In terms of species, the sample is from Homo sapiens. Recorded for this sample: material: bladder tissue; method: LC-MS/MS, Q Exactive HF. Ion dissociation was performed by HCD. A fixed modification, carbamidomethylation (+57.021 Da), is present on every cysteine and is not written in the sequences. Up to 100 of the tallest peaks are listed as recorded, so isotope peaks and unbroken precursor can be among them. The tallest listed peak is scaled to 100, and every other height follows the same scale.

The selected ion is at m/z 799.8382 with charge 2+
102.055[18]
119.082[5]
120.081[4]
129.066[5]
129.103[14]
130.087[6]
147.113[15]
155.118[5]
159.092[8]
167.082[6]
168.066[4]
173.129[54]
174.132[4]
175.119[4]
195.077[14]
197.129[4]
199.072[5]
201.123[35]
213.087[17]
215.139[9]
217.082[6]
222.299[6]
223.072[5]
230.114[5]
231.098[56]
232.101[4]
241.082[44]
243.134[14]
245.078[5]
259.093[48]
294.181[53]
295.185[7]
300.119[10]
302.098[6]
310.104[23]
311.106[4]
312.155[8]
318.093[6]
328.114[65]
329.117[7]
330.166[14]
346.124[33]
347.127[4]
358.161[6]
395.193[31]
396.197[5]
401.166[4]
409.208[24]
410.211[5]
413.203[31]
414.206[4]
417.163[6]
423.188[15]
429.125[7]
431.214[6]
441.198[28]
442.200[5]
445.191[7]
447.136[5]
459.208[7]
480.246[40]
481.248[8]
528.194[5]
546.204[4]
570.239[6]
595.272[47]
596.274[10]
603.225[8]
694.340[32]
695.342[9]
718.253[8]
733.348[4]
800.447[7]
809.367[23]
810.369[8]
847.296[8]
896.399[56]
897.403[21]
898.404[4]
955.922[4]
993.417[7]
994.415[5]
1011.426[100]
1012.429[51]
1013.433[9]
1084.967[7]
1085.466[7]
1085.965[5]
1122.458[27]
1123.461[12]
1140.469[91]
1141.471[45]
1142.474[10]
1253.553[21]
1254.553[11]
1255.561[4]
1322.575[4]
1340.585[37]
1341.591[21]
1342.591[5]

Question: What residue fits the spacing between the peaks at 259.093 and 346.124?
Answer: The two peaks differ by 87.031; this matches serine (S), residue mass 87.032.

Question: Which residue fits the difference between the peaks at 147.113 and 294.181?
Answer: Subtraction gives 147.068, which matches the residue mass of phenylalanine (F) (147.068).

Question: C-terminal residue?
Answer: Lysine, written K.

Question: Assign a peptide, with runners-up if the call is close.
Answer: EESLEDSDVDADFK, very strong

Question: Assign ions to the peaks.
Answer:
147.11: y1
294.18: y2
409.21: y3
480.25: y4
595.27: y5
694.34: y6
809.37: y7
896.40: y8
1011.43: y9
1140.47: y10
1253.55: y11
1340.59: y12
259.09: b2
346.12: b3
459.21: b4
129.10: y1-H2O
130.09: y1-NH3
993.42: y9-H2O
1122.46: y10-H2O
1322.58: y12-H2O
241.08: b2-H2O
328.11: b3-H2O
441.20: b4-H2O
570.24: b5-H2O
102.06: a1
231.10: a2
431.21: a4
173.13: internal SL-CO
199.07: internal ES-H2O
201.12: internal SL
215.14: internal LE-CO
217.08: internal ES
243.13: internal LE
245.08: internal ED
302.10: internal DAD
312.16: internal ESL-H2O
318.09: internal DSD
330.17: internal ESL
358.16: internal LED
401.17: internal DVDA
417.16: internal DSDV
445.19: internal SLED
447.14: internal EDSD
120.08: imm. F
174.13: internal SL-CO 13C
232.10: a2 13C
295.19: y2 13C
329.12: b3-H2O 13C
347.13: b3 13C
410.21: y3 13C
442.20: b4-H2O 13C
481.25: y4 13C
596.27: y5 13C
695.34: y6 13C
810.37: y7 13C
897.40: y8 13C
898.40: y8 13C2
994.42: y9-H2O 13C
1012.43: y9 13C
1013.43: y9 13C2
1123.46: y10-H2O 13C
1141.47: y10 13C
1142.47: y10 13C2
1254.55: y11 13C
1255.56: y11 13C2
1341.59: y12 13C
1342.59: y12 13C2

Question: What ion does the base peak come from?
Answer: Identity of m/z 1011.426: y9 - the last 9 residues (DSDVDADFK), charge 1+.